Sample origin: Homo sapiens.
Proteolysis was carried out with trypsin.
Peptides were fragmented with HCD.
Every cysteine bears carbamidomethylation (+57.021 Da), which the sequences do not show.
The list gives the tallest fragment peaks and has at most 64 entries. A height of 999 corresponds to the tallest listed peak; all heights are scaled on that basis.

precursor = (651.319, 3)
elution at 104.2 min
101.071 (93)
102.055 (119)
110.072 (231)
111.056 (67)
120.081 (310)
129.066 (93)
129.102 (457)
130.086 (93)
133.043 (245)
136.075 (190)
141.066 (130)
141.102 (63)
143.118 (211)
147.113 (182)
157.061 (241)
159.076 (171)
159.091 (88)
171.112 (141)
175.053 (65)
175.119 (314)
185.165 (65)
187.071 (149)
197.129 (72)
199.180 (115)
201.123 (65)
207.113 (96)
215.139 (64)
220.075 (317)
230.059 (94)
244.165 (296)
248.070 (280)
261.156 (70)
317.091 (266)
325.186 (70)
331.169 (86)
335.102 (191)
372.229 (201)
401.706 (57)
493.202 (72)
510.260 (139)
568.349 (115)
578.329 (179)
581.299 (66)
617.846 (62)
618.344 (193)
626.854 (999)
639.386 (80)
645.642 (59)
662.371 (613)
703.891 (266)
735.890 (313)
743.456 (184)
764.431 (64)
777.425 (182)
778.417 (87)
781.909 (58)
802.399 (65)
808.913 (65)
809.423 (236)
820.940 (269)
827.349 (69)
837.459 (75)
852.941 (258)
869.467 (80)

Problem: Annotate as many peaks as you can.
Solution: 175.119 = y(1); 743.456 = y(6); 372.229 = y(6)²⁺; 578.329 = y(10)²⁺; 626.854 = y(11)²⁺; 662.371 = y(12)²⁺; 735.890 = y(13)²⁺; 809.423 = y(14)²⁺; 852.941 = y(15)²⁺; 248.070 = b(2); 335.102 = b(3); 617.846 = y(11)-H2O²⁺; 618.344 = y(11)-NH3²⁺; 703.891 = y(13)-CH4SO²⁺; 777.425 = y(14)-CH4SO²⁺; 820.940 = y(15)-CH4SO²⁺; 230.059 = b(2)-H2O; 317.091 = b(3)-H2O; 133.043 = a(1); 220.075 = a(2); 645.642 = prec-NH3³⁺; 143.118 = internal-LG-CO; 159.076 = internal-GE-CO; 171.112 = internal-LG; 187.071 = internal-GE; 197.129 = internal-PV; 201.123 = internal-VT; 102.055 = immonium E; 120.081 = immonium F

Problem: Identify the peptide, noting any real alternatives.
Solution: CSSFM(ox)APPVTDLGELRR [99%]

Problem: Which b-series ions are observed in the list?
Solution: b2 and b3.

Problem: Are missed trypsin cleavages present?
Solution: 1, C-terminal to R16.

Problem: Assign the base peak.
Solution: m/z 626.854 corresponds to y(11)²⁺, i.e. the last 11 residues (PPVTDLGELRR), charge 2+.